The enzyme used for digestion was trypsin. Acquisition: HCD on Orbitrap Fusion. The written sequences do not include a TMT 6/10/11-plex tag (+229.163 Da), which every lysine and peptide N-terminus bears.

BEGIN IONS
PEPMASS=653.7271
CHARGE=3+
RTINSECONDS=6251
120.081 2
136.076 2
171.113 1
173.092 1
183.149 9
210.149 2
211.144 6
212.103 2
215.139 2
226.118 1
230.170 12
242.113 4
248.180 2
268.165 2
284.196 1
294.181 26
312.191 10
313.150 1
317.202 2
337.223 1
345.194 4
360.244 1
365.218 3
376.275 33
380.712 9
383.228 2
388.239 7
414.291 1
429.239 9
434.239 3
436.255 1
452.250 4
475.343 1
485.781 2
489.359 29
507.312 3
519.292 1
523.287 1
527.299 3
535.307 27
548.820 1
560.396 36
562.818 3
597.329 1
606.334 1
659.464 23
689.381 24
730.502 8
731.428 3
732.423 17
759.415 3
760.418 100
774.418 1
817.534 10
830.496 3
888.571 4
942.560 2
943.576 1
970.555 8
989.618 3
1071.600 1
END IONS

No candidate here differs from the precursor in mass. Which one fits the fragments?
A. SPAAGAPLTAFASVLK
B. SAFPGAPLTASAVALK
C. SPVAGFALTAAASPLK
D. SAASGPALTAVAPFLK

SAFPGAPLTASAVALK, listed as B.

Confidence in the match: 99%
Peaks accounted for: 760.418 -> b6+, 560.396 -> y3+, 376.275 -> y1+, 489.359 -> y2+, 535.307 -> b3+, 294.181 -> int. PLT-H2O, 689.381 -> b5+, 659.464 -> y4+, 732.423 -> a6+, 230.170 -> cleaved tag, 817.534 -> y6+, 312.191 -> int. PLT, 183.149 -> int. PL-CO, 970.555 -> b8+, 730.502 -> y5+, 388.239 -> b2+, 211.144 -> int. PL, 888.571 -> y7+, 507.312 -> a3+, 989.618 -> y8+, 942.560 -> a8+, 120.081 -> imm(F), 317.202 -> b1+, 383.228 -> int. APLT, 215.139 -> int. LT, 173.092 -> int. TA, 284.196 -> int. VAL, 1071.600 -> b9+, 171.113 -> int. AV, 360.244 -> a2+, 226.118 -> int. PGA, 436.255 -> int. PGAPL